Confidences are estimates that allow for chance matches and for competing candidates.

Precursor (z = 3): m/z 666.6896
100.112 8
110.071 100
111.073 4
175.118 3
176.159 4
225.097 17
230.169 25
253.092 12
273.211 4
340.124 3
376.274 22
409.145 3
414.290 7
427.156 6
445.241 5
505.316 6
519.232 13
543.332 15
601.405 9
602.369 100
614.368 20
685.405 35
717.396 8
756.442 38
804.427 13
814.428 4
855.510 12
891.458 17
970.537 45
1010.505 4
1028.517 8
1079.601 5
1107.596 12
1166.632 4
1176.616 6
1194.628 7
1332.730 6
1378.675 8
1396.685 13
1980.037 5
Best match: [TMT6plex]-ALEAAAVDHSSDPEK[TMT6plex]
Confidence in the match: 0.99
PTMs: a TMT 6/10/11-plex tag on the N-terminus and a TMT 6/10/11-plex tag on K15; Molecular formula: C80[13C]8H142N20[15N]2O30; Bond coverage: 13 of 14; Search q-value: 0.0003; Measured neutral mass: 1997.047 Da; Order taken from the database: A1-L2
Annotation: 376.274 = y1, 505.316 = y2, 602.369 = y3, 717.396 = y4, 804.427 = y5, 891.458 = y6, 1028.517 = y7, 414.290 = b2, 543.332 = b3, 614.368 = b4, 685.405 = b5, 756.442 = b6, 855.510 = b7, 970.537 = b8, 1107.596 = b9, 1194.628 = b10, 1396.685 = b12, 1010.505 = y7-H2O, 1176.616 = b10-H2O, 1378.675 = b12-H2O, 273.211 = a1, 1079.601 = a9, 1166.632 = a10, 225.097 = int HS, 253.092 = int DH, 340.124 = int DHS, 427.156 = int DHSS, 110.071 = immonium H, 230.169 = intact tag, 111.073 = immonium H isotope

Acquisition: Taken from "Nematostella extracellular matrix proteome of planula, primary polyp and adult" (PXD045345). The sample comes from Nematostella vectensis. Recorded for this sample: material: decellularized mesoglea (extracellular matrix). The proteins were cleaved with trypsin. Spectra from Q Exactive.